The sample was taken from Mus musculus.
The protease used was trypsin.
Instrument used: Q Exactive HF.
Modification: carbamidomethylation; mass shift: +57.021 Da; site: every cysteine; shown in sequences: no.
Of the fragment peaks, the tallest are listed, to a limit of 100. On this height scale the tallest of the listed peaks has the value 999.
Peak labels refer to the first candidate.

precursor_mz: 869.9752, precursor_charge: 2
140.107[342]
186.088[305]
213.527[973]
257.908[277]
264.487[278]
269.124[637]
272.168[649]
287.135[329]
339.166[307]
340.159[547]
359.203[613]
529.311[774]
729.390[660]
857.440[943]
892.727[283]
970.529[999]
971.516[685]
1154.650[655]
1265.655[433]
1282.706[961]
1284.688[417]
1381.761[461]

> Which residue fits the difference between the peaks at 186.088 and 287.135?
The two peaks differ by 101.047; this matches threonine (T), residue mass 101.048.

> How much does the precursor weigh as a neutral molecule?
In daltons, 1737.936, from (m/z − 1.00728) × 2.

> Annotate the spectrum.
272.168 (y2), 359.203 (y3), 529.311 (y5), 729.390 (y7), 857.440 (y8), 970.529 (y9), 1154.650 (y10), 1282.706 (y11), 1381.761 (y12), 186.088 (b2), 287.135 (b3), 269.124 (b3-H2O), 340.159 (b4-H2O)

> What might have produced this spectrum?
GQTAVQK(+56.03)LQAEGLSPR
Probability correct: 90%

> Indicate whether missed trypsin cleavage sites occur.
Zero.

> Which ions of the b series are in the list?
b2 and b3.

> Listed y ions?
y2, y3, y5, y7, y8, y9, y10, y11 and y12.